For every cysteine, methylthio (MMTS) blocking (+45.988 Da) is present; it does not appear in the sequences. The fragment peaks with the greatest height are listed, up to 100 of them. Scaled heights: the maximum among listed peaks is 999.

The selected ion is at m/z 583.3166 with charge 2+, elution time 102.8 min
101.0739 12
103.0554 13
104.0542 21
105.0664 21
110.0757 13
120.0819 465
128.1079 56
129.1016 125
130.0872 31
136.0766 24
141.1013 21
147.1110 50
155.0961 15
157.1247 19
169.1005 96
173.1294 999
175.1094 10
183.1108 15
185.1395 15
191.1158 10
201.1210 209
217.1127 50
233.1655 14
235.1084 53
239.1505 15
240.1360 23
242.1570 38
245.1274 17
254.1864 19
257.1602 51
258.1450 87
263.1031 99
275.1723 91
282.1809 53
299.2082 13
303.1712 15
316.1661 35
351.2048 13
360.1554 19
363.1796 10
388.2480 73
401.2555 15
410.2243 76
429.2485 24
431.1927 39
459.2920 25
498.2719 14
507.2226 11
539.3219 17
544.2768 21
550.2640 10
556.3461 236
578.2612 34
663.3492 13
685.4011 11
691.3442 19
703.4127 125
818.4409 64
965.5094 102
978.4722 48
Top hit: SIFDFPAIQK (prob. 0.99)
Mods: none | Formula: C56H84N12O15 | Precursor mass error: +0.6 ppm | Backbone bonds with an ion: 8 of 9 | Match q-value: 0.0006
Ion assignments: 173.1294 a2 | 120.0819 Imm-F | 556.3461 y5 | 201.1210 b2 | 129.1016 y1-H2O | 703.4127 y6 | 965.5094 y8 | 263.1031 int FD | 275.1723 y2 | 258.1450 y2-NH3 | 388.2480 y3 | 818.4409 y7 | 282.1809 int PAI | 235.1084 int FD-CO | 257.1602 y2-H2O | 147.1110 y1 | 431.1927 int DFPA | 316.1661 int FPA | 130.0872 y1-NH3 | 459.2920 y4 | 429.2485 int FPAI | 360.1554 int DFP | 539.3219 y5-NH3 | 245.1274 int FP | 183.1108 b2-H2O | 507.2226 int FDFP

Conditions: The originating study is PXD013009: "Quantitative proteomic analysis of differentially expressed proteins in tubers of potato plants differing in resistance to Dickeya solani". The sample was prepared from Solanum tuberosum. The sample: material: tuber tissue. The peptides result from digestion with trypsin. Instrument = Q Exactive.